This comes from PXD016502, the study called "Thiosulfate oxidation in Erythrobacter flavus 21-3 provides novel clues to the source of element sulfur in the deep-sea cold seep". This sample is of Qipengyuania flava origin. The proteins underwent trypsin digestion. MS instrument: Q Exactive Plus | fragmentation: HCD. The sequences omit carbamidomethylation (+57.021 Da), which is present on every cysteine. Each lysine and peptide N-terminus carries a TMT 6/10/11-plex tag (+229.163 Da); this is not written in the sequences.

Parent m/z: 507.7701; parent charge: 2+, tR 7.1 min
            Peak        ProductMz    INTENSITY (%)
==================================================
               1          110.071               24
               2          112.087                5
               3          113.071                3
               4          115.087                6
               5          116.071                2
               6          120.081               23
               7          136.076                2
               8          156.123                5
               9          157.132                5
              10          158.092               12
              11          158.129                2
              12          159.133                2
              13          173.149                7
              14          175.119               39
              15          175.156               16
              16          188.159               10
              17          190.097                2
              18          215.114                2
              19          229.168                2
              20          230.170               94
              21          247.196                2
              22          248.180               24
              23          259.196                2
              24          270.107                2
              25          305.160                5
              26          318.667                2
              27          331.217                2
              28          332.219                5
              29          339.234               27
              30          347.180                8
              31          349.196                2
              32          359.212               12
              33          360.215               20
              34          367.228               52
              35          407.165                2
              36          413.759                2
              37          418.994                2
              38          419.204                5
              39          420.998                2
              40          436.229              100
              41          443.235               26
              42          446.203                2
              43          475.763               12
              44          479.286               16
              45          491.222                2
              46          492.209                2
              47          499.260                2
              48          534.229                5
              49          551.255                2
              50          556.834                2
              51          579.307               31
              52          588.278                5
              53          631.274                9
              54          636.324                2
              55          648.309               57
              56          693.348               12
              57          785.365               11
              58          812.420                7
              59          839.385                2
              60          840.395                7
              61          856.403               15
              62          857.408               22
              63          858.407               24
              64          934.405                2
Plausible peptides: {"HPDGGFR": "very high"}
Chemical formula: C42[13C]4H68N13[15N]O12
Calculated monoisotopic mass: 1013.5246 Da
Cleavages seen: 6 of 6
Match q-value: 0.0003
Neutral mass: 1013.526 Da
Order taken from the database: none
Annotated peaks: [(436.229, "y4"), (230.170, "whole tag"), (648.309, "y6"), (367.228, "b1"), (175.119, "y1"), (579.307, "b3"), (339.234, "a1"), (110.071, "immonium H"), (120.081, "immonium F"), (158.092, "y1-NH3"), (693.348, "b5"), (347.180, "b5 2+"), (112.087, "immonium R-NH3"), (305.160, "y2-NH3"), (419.204, "y4-NH3"), (534.229, "y5-NH3"), (499.260, "precursor-NH3 2+"), (636.324, "b4"), (318.667, "b4 2+"), (270.107, "int PDG"), (551.255, "y5")]